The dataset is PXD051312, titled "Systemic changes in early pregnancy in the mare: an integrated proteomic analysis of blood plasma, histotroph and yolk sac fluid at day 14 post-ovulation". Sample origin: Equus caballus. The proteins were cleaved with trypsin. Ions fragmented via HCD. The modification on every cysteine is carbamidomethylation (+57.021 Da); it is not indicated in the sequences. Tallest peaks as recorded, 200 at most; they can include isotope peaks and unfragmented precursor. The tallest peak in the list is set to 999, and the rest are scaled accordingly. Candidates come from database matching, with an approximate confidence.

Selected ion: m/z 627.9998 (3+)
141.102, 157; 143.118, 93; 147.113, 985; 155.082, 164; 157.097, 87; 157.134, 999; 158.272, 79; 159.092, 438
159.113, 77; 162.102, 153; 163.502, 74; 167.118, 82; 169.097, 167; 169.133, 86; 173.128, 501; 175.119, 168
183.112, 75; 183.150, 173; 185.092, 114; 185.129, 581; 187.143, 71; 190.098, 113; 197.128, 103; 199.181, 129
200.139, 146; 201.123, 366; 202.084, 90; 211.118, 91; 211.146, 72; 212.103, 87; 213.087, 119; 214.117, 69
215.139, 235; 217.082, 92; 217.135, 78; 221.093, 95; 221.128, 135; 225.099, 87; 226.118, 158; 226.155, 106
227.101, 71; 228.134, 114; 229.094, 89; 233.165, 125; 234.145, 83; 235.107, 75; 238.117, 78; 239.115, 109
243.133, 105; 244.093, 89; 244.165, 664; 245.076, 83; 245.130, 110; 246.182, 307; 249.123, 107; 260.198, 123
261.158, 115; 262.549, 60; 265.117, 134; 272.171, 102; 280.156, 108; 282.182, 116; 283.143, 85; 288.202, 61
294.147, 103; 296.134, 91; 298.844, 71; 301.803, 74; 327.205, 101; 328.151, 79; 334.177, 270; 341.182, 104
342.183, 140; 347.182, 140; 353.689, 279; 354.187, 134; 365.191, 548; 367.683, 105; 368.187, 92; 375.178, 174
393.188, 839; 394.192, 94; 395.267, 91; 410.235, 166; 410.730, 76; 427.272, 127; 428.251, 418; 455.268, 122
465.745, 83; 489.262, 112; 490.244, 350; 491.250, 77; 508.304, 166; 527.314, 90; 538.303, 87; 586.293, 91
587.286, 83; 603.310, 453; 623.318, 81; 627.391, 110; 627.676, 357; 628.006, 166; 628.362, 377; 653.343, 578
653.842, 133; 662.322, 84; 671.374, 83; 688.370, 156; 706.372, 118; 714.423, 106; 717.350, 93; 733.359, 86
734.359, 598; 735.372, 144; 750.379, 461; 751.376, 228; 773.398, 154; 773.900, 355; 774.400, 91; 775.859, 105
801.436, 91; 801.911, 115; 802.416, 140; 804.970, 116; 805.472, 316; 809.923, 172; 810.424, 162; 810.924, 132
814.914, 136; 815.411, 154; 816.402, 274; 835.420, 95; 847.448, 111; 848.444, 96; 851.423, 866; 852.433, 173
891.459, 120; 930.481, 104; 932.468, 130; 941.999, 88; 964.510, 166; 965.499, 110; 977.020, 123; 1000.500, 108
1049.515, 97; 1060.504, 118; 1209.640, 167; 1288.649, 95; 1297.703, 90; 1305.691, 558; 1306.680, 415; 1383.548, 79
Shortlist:
1. LAPGTHPPFITFNNEVK (firm, 99%)
Modifications: none
Molecular formula: C88H132N22O24
Monoisotopic mass: 1880.9785 Da
Species: Equus caballus
Measured neutral mass: 1880.978 Da
Cleavage: one end was not made by the enzyme
Fragment assignments:
147.113	y1
246.182	y2
489.262	y4
603.310	y5
750.379	y6
851.423	y7
964.510	y8
1305.691	y11
653.343	y11(2+)
185.129	b2
282.182	b3
586.293	y5-NH3
733.359	y6-NH3
1288.649	y11-NH3
167.118	b2-H2O
280.156	b6-H2O(2+)
688.370	b13-H2O(2+)
157.134	a2
226.118	APG internal
296.134	GTH internal
342.183	PPF internal
393.188	PGTH internal
455.268	PPFI internal
490.244	PGTHP internal
394.192	PGTH internal 13C
491.250	PGTHP internal 13C
653.842	y11(2+) 13C
751.376	y6 13C
852.433	y7 13C